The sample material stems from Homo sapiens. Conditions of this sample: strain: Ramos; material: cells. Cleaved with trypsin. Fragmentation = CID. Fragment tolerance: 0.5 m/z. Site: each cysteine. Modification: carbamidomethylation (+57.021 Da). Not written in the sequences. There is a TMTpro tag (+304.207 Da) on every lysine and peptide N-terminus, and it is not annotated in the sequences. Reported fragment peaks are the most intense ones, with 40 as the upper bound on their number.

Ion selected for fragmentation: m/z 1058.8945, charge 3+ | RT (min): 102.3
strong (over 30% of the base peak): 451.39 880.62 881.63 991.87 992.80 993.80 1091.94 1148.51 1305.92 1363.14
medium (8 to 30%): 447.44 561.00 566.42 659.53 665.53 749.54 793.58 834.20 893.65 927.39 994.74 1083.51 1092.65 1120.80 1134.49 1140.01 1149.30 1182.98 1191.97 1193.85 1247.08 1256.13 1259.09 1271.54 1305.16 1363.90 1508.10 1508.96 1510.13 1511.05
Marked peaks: 451.39 -> y1 | 566.42 -> y2 | 665.53 -> y3 | 793.58 -> y4 | 880.62 -> y5 | 1193.85 -> y8 | 1508.96 -> y10 | 1259.09 -> y19++ | 659.53 -> b3 | 893.65 -> b5 | 447.44 -> b5++ | 1120.80 -> b7 | 561.00 -> b7++ | 834.20 -> b12++ | 927.39 -> b13++ | 991.87 -> b14++ | 1148.51 -> b17++ | 1305.16 -> b20++ | 1363.14 -> b21++ | 992.80 -> y14++ or b6 | 1091.94 -> b16++ or y16++ | 1191.97 -> b18++ or b8 | 881.63 -> y5 iso1 | 1510.13 -> y10 iso1
Best candidate: LIQPHVQASNNCWEEAISQVDK
Reliability: very strong
Chemical formula: C126[13C]14H222N34[15N]4O43S
Matched intensity: 67%
Cleavages seen: 11 of 21
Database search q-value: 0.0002
Protein match: Vezatin (VEZT, Q9HBM0)
Position in protein: 477-498
Species: Homo sapiens